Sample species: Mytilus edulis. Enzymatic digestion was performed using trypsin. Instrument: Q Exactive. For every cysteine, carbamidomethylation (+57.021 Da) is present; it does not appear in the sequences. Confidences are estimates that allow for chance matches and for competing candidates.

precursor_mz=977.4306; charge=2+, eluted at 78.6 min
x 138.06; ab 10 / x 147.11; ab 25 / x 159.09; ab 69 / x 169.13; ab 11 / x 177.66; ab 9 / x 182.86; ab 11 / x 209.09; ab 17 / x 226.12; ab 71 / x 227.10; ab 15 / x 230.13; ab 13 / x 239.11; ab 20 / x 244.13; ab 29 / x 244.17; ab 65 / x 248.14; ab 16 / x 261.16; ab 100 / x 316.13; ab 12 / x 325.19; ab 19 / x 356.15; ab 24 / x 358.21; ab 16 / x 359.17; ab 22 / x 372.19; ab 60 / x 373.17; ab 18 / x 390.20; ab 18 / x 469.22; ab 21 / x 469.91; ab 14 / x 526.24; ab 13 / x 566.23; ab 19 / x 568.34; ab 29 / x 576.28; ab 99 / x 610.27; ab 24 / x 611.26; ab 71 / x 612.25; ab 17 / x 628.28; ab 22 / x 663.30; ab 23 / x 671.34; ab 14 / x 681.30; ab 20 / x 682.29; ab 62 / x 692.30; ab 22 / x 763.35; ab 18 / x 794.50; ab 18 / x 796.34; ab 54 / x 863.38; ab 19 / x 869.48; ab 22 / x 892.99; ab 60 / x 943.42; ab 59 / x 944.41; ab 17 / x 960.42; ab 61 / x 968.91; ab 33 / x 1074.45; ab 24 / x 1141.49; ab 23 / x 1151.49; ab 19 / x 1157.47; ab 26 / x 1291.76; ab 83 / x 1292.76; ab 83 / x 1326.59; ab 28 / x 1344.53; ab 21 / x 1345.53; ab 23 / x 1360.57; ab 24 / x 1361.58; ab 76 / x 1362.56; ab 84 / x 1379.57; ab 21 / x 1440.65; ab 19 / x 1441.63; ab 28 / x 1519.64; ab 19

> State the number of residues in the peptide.
Length: 16 residues.

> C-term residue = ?
It is lysine (K).

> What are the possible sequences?
1. QFTHNANFMTADWENK - secure

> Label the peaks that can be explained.
261.16 = y2, 576.28 = y4, 1361.58 = b12-NH3, 611.26 = b5-NH3, 159.09 = immonium W, 682.29 = b6-NH3, 960.42 = b8, 372.19 = y3-H2O, 943.42 = b8-NH3, 796.34 = b7-NH3, 968.91 = parent-NH3++, 244.13 = y2-NH3, 1326.59 = y11, 147.11 = y1, 1074.45 = b9-NH3, 1360.57 = b12-H2O, 610.27 = b5-H2O, 1141.49 = y9, 628.28 = b5, 359.17 = b3-H2O, 239.11 = TH internal, 863.38 = y7, 373.17 = y3-NH3, 390.20 = y3, 248.14 = a2, 316.13 = WE internal
Looks chimeric with: VAPEEHPVLLTEAPLNPK/2 at m/z 977.54, with 244.17 = y2, 358.21 = y3, 568.34 = y5, 663.30 = b6, 1291.76 = y12